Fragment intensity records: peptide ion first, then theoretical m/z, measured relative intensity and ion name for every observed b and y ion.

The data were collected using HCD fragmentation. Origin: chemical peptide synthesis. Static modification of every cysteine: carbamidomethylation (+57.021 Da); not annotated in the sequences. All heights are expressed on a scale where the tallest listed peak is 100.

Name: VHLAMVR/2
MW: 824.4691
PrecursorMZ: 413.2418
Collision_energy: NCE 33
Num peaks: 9
175.119 33 y1
237.135 42 b2
326.186 5 b6^2
350.219 8 b3
363.708 34 y6^2
405.228 8 y3
476.265 64 y4
589.349 100 y5
726.408 5 y6

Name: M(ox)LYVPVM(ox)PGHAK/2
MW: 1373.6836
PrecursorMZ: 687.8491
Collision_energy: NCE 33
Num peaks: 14
147.113 4 y1
218.150 2 y2
261.127 58 b2
355.209 3 y3
412.230 2 y4
424.190 100 b3
426.723 6 y8^2
509.283 49 y5
523.258 4 b4
656.318 9 y6
755.387 3 y7
852.440 81 y8
951.508 22 y9
1114.571 14 y10

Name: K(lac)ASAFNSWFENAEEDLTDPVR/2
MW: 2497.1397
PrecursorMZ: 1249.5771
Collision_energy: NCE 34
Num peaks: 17
175.119 35 y1
272.160 14 b2
274.187 10 y2
359.193 24 b3
371.240 100 y3
430.230 5 b4
486.267 7 y4
587.315 3 y5
700.399 16 y6
815.426 4 y7
944.468 7 y8
1073.511 5 y9
1144.548 5 y10
1258.591 12 y11
1387.634 9 y12
1534.702 11 y13
1720.781 5 y14

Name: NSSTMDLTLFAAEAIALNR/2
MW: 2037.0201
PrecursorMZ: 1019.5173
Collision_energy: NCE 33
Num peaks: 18
175.119 50 y1
202.082 27 b2
289.162 7 y2
402.246 10 y3
473.283 24 y4
586.367 13 y5
636.229 5 b6
657.404 30 y6
786.447 27 y7
857.484 36 y8
928.521 52 y9
963.445 13 b9
1075.589 100 y10
1188.674 58 y11
1289.721 73 y12
1402.805 19 y13
1517.832 28 y14
1648.873 23 y15

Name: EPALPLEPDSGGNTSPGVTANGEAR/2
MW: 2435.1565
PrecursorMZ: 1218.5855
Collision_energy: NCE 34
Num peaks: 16
175.119 24 y1
227.103 15 b2
246.156 19 y2
298.140 27 b3
411.224 20 b4
617.300 15 y6
718.348 41 y7
843.888 10 y18^2
971.490 100 y10
1058.522 33 y11
1159.570 18 y12
1273.613 11 y13
1330.635 11 y14
1387.656 12 y15
1474.688 53 y16
1686.768 86 y18

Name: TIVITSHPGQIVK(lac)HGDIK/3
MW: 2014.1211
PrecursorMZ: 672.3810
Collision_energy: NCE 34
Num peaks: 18
147.113 15 y1
215.139 97 b2
260.197 26 y2
314.207 30 b3
375.224 5 y3
432.245 19 y4
569.304 21 y5
632.356 24 y11^2
700.886 12 y12^2
744.402 22 y13^2
769.420 18 y6
794.926 38 y14^2
851.468 43 y15^2
868.489 10 y7
901.002 79 y16^2
981.573 6 y8
1166.653 14 y10
1263.706 100 y11

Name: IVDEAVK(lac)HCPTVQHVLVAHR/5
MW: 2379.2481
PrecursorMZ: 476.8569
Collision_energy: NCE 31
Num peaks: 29
156.593 4 y2^2
175.119 93 y1
213.160 58 b2
298.187 12 y5^2
312.178 19 y2
328.187 13 b3
347.722 8 y6^2
383.215 35 y3
416.251 41 y7^2
419.579 7 y11^3
457.229 8 b4
480.280 14 y8^2
482.283 36 y4
528.266 6 b5
529.815 21 y9^2
562.774 1 b9^2
595.367 100 y5
618.337 4 y15^3
628.865 30 y11^2
666.687 1 b17^3
690.366 6 b18^3
694.436 29 y6
708.880 1 y12^2
711.358 2 b12^2
756.395 2 y19^3
831.495 24 y7
959.553 22 y8
1058.622 1 y9
1256.722 14 y11

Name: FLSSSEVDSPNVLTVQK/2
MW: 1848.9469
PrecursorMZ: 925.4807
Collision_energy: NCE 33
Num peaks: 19
147.113 51 y1
261.160 98 b2
275.171 39 y2
348.192 29 b3
374.240 37 y3
475.287 87 y4
493.287 12 y9^2
522.256 11 b5
588.372 53 y5
687.440 15 y6
750.367 13 b7
898.536 83 y8
985.568 74 y9
1100.595 100 y10
1199.663 57 y11
1328.706 23 y12
1415.738 31 y13
1502.770 15 y14
1589.802 28 y15